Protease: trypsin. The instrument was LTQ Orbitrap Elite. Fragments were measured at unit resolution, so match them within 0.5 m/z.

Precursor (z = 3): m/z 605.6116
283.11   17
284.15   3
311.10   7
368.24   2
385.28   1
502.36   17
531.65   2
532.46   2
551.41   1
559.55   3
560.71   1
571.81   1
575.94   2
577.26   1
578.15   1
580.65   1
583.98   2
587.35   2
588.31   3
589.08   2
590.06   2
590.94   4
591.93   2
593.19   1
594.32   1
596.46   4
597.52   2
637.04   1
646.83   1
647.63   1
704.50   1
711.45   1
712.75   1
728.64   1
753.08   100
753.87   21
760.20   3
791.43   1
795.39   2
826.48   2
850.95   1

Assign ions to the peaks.
531.65: y9++ | 753.08: y13++ | 502.36: y13+++ | 311.10: b2+ | 283.11: a2+

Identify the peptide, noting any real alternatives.
1) YFPDDDDRTFTTPPK: very strong

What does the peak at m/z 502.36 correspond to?
m/z 502.36, ion y13+++, the last 13 residues (PDDDDRTFTTPPK), charge 3+.

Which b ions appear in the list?
b2.

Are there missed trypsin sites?
1 missed, following R8.